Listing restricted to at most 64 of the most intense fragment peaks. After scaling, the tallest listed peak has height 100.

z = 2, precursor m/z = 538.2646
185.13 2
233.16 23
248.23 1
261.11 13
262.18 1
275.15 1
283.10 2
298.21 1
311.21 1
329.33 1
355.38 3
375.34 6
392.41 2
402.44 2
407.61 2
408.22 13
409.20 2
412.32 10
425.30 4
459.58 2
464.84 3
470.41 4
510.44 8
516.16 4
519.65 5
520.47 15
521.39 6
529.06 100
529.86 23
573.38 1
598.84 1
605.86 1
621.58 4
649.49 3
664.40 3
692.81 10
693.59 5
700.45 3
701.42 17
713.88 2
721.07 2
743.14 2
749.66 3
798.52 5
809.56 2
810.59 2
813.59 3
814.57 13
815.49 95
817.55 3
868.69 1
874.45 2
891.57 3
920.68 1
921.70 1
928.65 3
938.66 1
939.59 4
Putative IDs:
- FINC(cam)EGGIR(+10) | 99%
Mods: carbamidomethylation on C4 and a heavy SILAC label on R9 | Elemental formula: C39[13C]6H72N10[15N]4O14S | Theoretical neutral mass: 1074.5156 Da | Matched intensity: 65% | Backbone bonds with an ion: 6 of 8 | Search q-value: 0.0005 | Source protein: Rhamnogalacturonase A/B/Epimerase-like pectate lyase domain-containing protein (NWMN_1855, A0A0H3KHK9) | Measured neutral mass: 1074.515 Da
Identified fragments:
- 233.16: a2
- 261.11: b2
- 355.38: y3
- 375.34: b3
- 408.22: y7(2+)
- 412.32: y4
- 464.84: y8(2+)
- 529.06: precursor-18(2+)
- 664.40: b5
- 701.42: y6
- 798.52: y7-17
- 815.49: y7
- 874.45: b8-17
- 891.57: b8
- 928.65: y8

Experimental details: The specimen is from Staphylococcus aureus subsp. aureus str. Newman. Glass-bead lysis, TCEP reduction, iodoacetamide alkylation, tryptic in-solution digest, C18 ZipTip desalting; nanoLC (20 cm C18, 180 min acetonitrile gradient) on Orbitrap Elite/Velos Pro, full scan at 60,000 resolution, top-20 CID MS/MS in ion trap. Sample details: strain: Newman; material: cells; medium: chemically defined medium without methionine; treatment: methionine addition after methionine deprivation; dose: 10 mM methionine. Enzymatic digestion was performed using trypsin. The fragment scans are low resolution (about ±0.5 m/z).